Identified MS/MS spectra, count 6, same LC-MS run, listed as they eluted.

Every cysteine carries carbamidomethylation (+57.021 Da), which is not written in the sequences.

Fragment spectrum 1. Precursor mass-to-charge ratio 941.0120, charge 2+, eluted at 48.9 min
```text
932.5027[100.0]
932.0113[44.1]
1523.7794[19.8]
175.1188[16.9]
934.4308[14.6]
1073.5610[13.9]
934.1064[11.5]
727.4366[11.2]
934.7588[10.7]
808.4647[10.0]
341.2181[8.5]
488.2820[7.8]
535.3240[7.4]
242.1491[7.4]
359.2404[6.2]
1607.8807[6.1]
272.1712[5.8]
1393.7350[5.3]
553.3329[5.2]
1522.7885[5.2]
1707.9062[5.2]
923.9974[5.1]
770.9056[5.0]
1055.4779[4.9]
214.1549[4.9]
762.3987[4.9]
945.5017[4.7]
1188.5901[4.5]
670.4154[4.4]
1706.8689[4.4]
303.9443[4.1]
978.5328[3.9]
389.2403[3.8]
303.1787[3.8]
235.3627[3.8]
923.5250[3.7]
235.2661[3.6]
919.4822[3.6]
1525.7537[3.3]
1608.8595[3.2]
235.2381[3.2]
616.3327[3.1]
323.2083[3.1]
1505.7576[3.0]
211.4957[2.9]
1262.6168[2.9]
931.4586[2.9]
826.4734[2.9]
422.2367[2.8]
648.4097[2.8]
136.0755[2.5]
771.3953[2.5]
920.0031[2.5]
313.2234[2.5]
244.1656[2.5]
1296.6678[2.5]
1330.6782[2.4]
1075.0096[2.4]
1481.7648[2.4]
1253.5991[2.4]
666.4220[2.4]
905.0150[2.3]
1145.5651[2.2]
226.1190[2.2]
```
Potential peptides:
#1 QLVPVRDQSLQEELAR - 99%
Calculated monoisotopic mass: 1880.0116 Da
Peak annotations:
```text
932.5027[100.0] parent-NH3^2
932.0113[44.1] parent-H2O^2
1523.7794[19.8] y13-NH3
175.1188[16.9] y1
934.4308[14.6] none
1073.5610[13.9] y9
934.1064[11.5] none
727.4366[11.2] none
934.7588[10.7] none
808.4647[10.0] b7
341.2181[8.5] b3
488.2820[7.8] y4
535.3240[7.4] none
242.1491[7.4] b2
359.2404[6.2] y3
1607.8807[6.1] none
272.1712[5.8] none
1393.7350[5.3] b12
553.3329[5.2] none
1522.7885[5.2] b13
1707.9062[5.2] none
923.9974[5.1] none
770.9056[5.0] y13^2
1055.4779[4.9] none
214.1549[4.9] a2
762.3987[4.9] y13-NH3^2
945.5017[4.7] y8
1188.5901[4.5] y10
670.4154[4.4] none
1706.8689[4.4] none
303.9443[4.1] none
978.5328[3.9] none
389.2403[3.8] none
303.1787[3.8] none
235.3627[3.8] none
923.5250[3.7] none
235.2661[3.6] none
919.4822[3.6] none
1525.7537[3.3] none
1608.8595[3.2] none
235.2381[3.2] none
616.3327[3.1] none
323.2083[3.1] b3-H2O
1505.7576[3.0] b13-NH3
211.4957[2.9] none
1262.6168[2.9] none
931.4586[2.9] none
826.4734[2.9] none
422.2367[2.8] none
648.4097[2.8] none
136.0755[2.5] none
771.3953[2.5] none
920.0031[2.5] none
313.2234[2.5] a3
244.1656[2.5] none
1296.6678[2.5] none
1330.6782[2.4] none
1075.0096[2.4] none
1481.7648[2.4] none
1253.5991[2.4] none
666.4220[2.4] none
905.0150[2.3] none
1145.5651[2.2] none
226.1190[2.2] none
```

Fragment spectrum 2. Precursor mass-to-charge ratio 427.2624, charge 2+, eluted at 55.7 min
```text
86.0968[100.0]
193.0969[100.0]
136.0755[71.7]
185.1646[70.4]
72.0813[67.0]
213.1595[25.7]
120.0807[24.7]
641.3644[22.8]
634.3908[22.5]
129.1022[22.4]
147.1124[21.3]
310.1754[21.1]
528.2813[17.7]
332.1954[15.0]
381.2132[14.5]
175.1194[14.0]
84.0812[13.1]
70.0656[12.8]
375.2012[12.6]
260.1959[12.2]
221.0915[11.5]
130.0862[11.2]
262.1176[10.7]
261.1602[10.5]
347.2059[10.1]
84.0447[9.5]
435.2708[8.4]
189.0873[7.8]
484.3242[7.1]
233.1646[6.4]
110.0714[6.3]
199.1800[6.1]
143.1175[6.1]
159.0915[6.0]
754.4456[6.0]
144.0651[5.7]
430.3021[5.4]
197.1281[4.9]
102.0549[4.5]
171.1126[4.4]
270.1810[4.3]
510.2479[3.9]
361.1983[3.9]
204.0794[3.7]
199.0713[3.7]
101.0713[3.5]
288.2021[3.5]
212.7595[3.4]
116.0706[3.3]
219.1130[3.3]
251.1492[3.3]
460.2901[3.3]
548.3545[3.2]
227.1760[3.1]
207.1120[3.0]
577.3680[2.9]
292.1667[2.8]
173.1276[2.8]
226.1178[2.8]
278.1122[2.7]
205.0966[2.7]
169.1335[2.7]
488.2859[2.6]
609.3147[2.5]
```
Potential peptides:
#1 VLIFAYK - 99%
Calculated monoisotopic mass: 852.5109 Da
Peak annotations:
```text
86.0968[100.0] Imm-L/I
193.0969[100.0] none
136.0755[71.7] Imm-Y
185.1646[70.4] a2
72.0813[67.0] Imm-V
213.1595[25.7] b2
120.0807[24.7] Imm-F
641.3644[22.8] y5
634.3908[22.5] none
129.1022[22.4] y1-H2O
147.1124[21.3] y1
310.1754[21.1] y2
528.2813[17.7] y4
332.1954[15.0] internal IFA
381.2132[14.5] y3
175.1194[14.0] none
84.0812[13.1] Imm-K-NH3
70.0656[12.8] none
375.2012[12.6] none
260.1959[12.2] none
221.0915[11.5] none
130.0862[11.2] y1-NH3
262.1176[10.7] none
261.1602[10.5] internal IF
347.2059[10.1] none
84.0447[9.5] none
435.2708[8.4] none
189.0873[7.8] none
484.3242[7.1] none
233.1646[6.4] internal IF-CO
110.0714[6.3] none
199.1800[6.1] internal LI-CO
143.1175[6.1] none
159.0915[6.0] none
754.4456[6.0] y6
144.0651[5.7] none
430.3021[5.4] none
197.1281[4.9] none
102.0549[4.5] none
171.1126[4.4] none
270.1810[4.3] none
510.2479[3.9] none
361.1983[3.9] none
204.0794[3.7] none
199.0713[3.7] none
101.0713[3.5] none
288.2021[3.5] none
212.7595[3.4] none
116.0706[3.3] none
219.1130[3.3] internal FA
251.1492[3.3] none
460.2901[3.3] none
548.3545[3.2] none
227.1760[3.1] internal LI
207.1120[3.0] none
577.3680[2.9] none
292.1667[2.8] y2-H2O
173.1276[2.8] none
226.1178[2.8] none
278.1122[2.7] none
205.0966[2.7] none
169.1335[2.7] none
488.2859[2.6] none
609.3147[2.5] none
```
Probably mixed in: GYGFGLIK (2+), giving b2 221.09, y2 260.20, b3 278.11, y4 430.30, y5 577.37, y6 634.39

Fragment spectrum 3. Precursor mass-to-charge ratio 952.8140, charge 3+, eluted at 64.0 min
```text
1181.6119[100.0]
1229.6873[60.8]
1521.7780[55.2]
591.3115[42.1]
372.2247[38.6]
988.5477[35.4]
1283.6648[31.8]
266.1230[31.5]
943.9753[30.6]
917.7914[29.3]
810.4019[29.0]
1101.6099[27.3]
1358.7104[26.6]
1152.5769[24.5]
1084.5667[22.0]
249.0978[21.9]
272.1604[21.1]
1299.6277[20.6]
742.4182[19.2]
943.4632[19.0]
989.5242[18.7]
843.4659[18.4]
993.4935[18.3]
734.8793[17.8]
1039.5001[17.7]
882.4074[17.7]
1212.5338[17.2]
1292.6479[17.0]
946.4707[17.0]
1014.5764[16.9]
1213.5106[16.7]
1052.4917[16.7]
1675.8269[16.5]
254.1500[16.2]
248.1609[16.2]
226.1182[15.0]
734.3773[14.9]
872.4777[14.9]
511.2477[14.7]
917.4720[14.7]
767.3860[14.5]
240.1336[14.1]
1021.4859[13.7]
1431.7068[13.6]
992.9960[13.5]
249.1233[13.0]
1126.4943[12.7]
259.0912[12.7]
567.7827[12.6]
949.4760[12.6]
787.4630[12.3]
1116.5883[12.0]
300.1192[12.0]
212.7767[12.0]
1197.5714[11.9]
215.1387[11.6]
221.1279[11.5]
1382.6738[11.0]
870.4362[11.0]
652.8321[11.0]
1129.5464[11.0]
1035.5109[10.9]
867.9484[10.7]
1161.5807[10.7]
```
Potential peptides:
#1 HQPYQLNASLFTFQPPDSKDGLPQK - 90%
Calculated monoisotopic mass: 2855.4242 Da
Peak annotations:
```text
1181.6119[100.0] y11
1229.6873[60.8] none
1521.7780[55.2] none
591.3115[42.1] y11^2
372.2247[38.6] y3
988.5477[35.4] none
1283.6648[31.8] none
266.1230[31.5] b2
943.9753[30.6] y17-H2O^2
917.7914[29.3] none
810.4019[29.0] none
1101.6099[27.3] none
1358.7104[26.6] none
1152.5769[24.5] b10
1084.5667[22.0] y10
249.0978[21.9] b2-NH3
272.1604[21.1] internal ASL
1299.6277[20.6] b11
742.4182[19.2] none
943.4632[19.0] none
989.5242[18.7] none
843.4659[18.4] none
993.4935[18.3] b17^2 M+1
734.8793[17.8] none
1039.5001[17.7] b9
882.4074[17.7] none
1212.5338[17.2] none
1292.6479[17.0] y12-NH3
946.4707[17.0] none
1014.5764[16.9] none
1213.5106[16.7] none
1052.4917[16.7] none
1675.8269[16.5] b14
254.1500[16.2] internal ASL-H2O
248.1609[16.2] none
226.1182[15.0] none
734.3773[14.9] none
872.4777[14.9] y8
511.2477[14.7] b9-H2O^2
917.4720[14.7] none
767.3860[14.5] b6
240.1336[14.1] none
1021.4859[13.7] b9-H2O
1431.7068[13.6] none
992.9960[13.5] b17^2
249.1233[13.0] none
1126.4943[12.7] none
259.0912[12.7] none
567.7827[12.6] b10-H2O^2
949.4760[12.6] none
787.4630[12.3] none
1116.5883[12.0] none
300.1192[12.0] internal PDS
212.7767[12.0] none
1197.5714[11.9] none
215.1387[11.6] none
221.1279[11.5] none
1382.6738[11.0] b12-H2O
870.4362[11.0] none
652.8321[11.0] none
1129.5464[11.0] none
1035.5109[10.9] none
867.9484[10.7] none
1161.5807[10.7] none
```

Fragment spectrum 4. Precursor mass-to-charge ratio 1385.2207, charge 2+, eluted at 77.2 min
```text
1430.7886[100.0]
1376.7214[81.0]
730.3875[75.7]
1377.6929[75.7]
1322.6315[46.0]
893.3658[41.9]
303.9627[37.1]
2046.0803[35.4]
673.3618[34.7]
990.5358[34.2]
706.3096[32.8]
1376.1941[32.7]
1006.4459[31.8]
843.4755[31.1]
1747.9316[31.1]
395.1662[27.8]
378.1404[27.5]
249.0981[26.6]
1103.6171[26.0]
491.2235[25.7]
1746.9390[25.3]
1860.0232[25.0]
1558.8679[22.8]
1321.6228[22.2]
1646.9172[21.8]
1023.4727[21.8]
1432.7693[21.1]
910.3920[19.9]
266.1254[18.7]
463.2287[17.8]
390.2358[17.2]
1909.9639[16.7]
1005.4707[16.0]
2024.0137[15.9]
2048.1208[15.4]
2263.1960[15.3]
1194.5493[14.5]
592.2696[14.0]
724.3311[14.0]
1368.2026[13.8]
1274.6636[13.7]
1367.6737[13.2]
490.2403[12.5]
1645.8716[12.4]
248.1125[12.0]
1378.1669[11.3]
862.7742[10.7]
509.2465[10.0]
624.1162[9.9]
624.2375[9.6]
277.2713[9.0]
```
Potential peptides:
#1 QHEITDGEITSKPMVLFLGPWSVGK - 99%
Calculated monoisotopic mass: 2768.4207 Da
Peak annotations:
```text
1430.7886[100.0] y13
1376.7214[81.0] parent-NH3^2
730.3875[75.7] y7
1377.6929[75.7] none
1322.6315[46.0] b12-NH3
893.3658[41.9] b8-NH3
303.9627[37.1] none
2046.0803[35.4] y19
673.3618[34.7] y6
990.5358[34.2] y9
706.3096[32.8] b6-H2O
1376.1941[32.7] parent-H2O^2
1006.4459[31.8] b9-NH3
843.4755[31.1] y8
1747.9316[31.1] y16 M+1
395.1662[27.8] b3
378.1404[27.5] b3-NH3
249.0981[26.6] b2-NH3
1103.6171[26.0] y10
491.2235[25.7] b4-NH3
1746.9390[25.3] y16
1860.0232[25.0] y17
1558.8679[22.8] y14
1321.6228[22.2] b12-H2O
1646.9172[21.8] none
1023.4727[21.8] b9
1432.7693[21.1] none
910.3920[19.9] b8
266.1254[18.7] b2
463.2287[17.8] none
390.2358[17.2] y4
1909.9639[16.7] b17-NH3
1005.4707[16.0] b9-H2O
2024.0137[15.9] none
2048.1208[15.4] none
2263.1960[15.3] none
1194.5493[14.5] b11-NH3
592.2696[14.0] b5-NH3
724.3311[14.0] b6
1368.2026[13.8] none
1274.6636[13.7] b23-H2O^2
1367.6737[13.2] none
490.2403[12.5] b4-H2O
1645.8716[12.4] none
248.1125[12.0] b2-H2O
1378.1669[11.3] none
862.7742[10.7] none
509.2465[10.0] none
624.1162[9.9] none
624.2375[9.6] none
277.2713[9.0] none
```

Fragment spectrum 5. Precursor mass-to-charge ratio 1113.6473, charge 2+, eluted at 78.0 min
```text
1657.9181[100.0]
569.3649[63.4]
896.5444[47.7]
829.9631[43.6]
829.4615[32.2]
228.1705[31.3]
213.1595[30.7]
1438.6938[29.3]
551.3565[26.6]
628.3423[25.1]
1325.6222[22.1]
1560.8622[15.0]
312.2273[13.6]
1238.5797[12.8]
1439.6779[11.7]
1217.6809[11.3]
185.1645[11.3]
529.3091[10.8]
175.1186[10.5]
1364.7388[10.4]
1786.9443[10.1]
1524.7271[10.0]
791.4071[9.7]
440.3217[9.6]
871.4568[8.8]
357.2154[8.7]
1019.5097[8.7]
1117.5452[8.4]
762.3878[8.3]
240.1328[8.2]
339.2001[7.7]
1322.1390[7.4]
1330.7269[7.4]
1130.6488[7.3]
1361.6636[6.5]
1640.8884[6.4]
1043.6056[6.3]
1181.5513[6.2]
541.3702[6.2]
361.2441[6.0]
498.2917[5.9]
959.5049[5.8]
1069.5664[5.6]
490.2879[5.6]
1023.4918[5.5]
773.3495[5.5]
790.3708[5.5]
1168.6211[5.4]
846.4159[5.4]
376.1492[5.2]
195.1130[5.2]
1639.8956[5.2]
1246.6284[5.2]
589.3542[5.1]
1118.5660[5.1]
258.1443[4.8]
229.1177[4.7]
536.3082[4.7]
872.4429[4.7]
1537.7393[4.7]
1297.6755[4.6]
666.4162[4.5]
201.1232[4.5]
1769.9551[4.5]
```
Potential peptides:
#1 VIVKEPPVFSSFPPIVETLK - 99%
Calculated monoisotopic mass: 2225.2711 Da
Peak annotations:
```text
1657.9181[100.0] y15
569.3649[63.4] b5
896.5444[47.7] y8
829.9631[43.6] y15^2 M+1
829.4615[32.2] y15^2
228.1705[31.3] internal VK
213.1595[30.7] b2
1438.6938[29.3] none
551.3565[26.6] b5-H2O
628.3423[25.1] none
1325.6222[22.1] none
1560.8622[15.0] y14
312.2273[13.6] b3
1238.5797[12.8] none
1439.6779[11.7] none
1217.6809[11.3] y11
185.1645[11.3] a2
529.3091[10.8] none
175.1186[10.5] none
1364.7388[10.4] y12
1786.9443[10.1] y16
1524.7271[10.0] none
791.4071[9.7] none
440.3217[9.6] b4
871.4568[8.8] none
357.2154[8.7] internal VKE
1019.5097[8.7] none
1117.5452[8.4] none
762.3878[8.3] none
240.1328[8.2] internal KE-H2O
339.2001[7.7] internal VKE-H2O
1322.1390[7.4] none
1330.7269[7.4] b12
1130.6488[7.3] y10
1361.6636[6.5] none
1640.8884[6.4] y15-NH3
1043.6056[6.3] y9
1181.5513[6.2] none
541.3702[6.2] a5
361.2441[6.0] y3
498.2917[5.9] none
959.5049[5.8] none
1069.5664[5.6] none
490.2879[5.6] y4
1023.4918[5.5] none
773.3495[5.5] none
790.3708[5.5] none
1168.6211[5.4] none
846.4159[5.4] none
376.1492[5.2] none
195.1130[5.2] internal PP
1639.8956[5.2] y15-H2O
1246.6284[5.2] none
589.3542[5.1] y5
1118.5660[5.1] none
258.1443[4.8] internal KE
229.1177[4.7] none
536.3082[4.7] internal PPIVE
872.4429[4.7] none
1537.7393[4.7] none
1297.6755[4.6] none
666.4162[4.5] b6
201.1232[4.5] none
1769.9551[4.5] none
```
Probably mixed in: DLYANNVLSGGTTMYPGIADR (2+), giving y1 175.12, b2 229.12, y6 628.34, b7 790.37, y7 791.41, y9 1023.49, y11 1181.55, y12 1238.58, y14 1438.69

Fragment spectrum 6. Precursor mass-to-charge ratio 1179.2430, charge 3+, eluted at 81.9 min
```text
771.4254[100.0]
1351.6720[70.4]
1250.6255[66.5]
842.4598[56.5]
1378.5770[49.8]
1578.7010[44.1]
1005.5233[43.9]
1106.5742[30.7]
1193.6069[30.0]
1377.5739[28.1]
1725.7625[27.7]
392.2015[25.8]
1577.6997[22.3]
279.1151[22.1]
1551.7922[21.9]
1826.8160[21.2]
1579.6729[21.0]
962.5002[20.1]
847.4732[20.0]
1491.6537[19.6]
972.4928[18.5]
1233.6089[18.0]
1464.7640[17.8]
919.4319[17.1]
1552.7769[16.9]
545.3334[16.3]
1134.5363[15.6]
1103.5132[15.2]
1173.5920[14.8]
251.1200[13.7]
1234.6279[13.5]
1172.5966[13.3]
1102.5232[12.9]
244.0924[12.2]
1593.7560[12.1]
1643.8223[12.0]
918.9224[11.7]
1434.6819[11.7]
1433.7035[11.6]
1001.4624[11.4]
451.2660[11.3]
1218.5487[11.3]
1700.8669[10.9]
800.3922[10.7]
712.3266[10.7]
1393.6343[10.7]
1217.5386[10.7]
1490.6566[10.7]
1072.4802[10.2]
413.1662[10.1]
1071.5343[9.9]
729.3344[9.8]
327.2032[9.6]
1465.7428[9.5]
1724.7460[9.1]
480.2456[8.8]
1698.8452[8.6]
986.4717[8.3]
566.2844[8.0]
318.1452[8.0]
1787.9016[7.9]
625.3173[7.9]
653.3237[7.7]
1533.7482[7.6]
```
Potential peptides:
#1 LNVKNEELDAM[+15.9949]M[+15.9949]KEASGPINFTVFLTMFGEK - 90%
Calculated monoisotopic mass: 3534.7085 Da
Peak annotations:
```text
771.4254[100.0] none
1351.6720[70.4] none
1250.6255[66.5] none
842.4598[56.5] none
1378.5770[49.8] none
1578.7010[44.1] none
1005.5233[43.9] none
1106.5742[30.7] none
1193.6069[30.0] none
1377.5739[28.1] none
1725.7625[27.7] none
392.2015[25.8] none
1577.6997[22.3] none
279.1151[22.1] none
1551.7922[21.9] none
1826.8160[21.2] none
1579.6729[21.0] none
962.5002[20.1] none
847.4732[20.0] none
1491.6537[19.6] none
972.4928[18.5] y8
1233.6089[18.0] none
1464.7640[17.8] none
919.4319[17.1] none
1552.7769[16.9] none
545.3334[16.3] none
1134.5363[15.6] none
1103.5132[15.2] none
1173.5920[14.8] y10 M+1
251.1200[13.7] none
1234.6279[13.5] none
1172.5966[13.3] y10
1102.5232[12.9] none
244.0924[12.2] none
1593.7560[12.1] b28-NH3^2
1643.8223[12.0] y14
918.9224[11.7] none
1434.6819[11.7] none
1433.7035[11.6] y12
1001.4624[11.4] none
451.2660[11.3] none
1218.5487[11.3] none
1700.8669[10.9] y15
800.3922[10.7] none
712.3266[10.7] y6
1393.6343[10.7] none
1217.5386[10.7] none
1490.6566[10.7] none
1072.4802[10.2] none
413.1662[10.1] none
1071.5343[9.9] y9
729.3344[9.8] none
327.2032[9.6] b3
1465.7428[9.5] none
1724.7460[9.1] none
480.2456[8.8] y4
1698.8452[8.6] none
986.4717[8.3] b18-H2O^2
566.2844[8.0] none
318.1452[8.0] none
1787.9016[7.9] y16
625.3173[7.9] none
653.3237[7.7] none
1533.7482[7.6] none
```
Probably mixed in: MFIIDKVDGDVCSLNEFSITGSTYAPEGEVLK (3+), giving b2 279.12, b3 392.20, y7 771.43, y8 842.46, b7 847.47, b8 962.50, y9 1005.52, y10 1106.57, y11 1193.61, b11 1233.61, y12 1250.63, y13 1351.67, y15 1551.79, y16 1698.85

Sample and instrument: The sample was sourced from Mus musculus. For digestion, trypsin was used. Acquisition details: instrument Q Exactive HF, fragmentation HCD.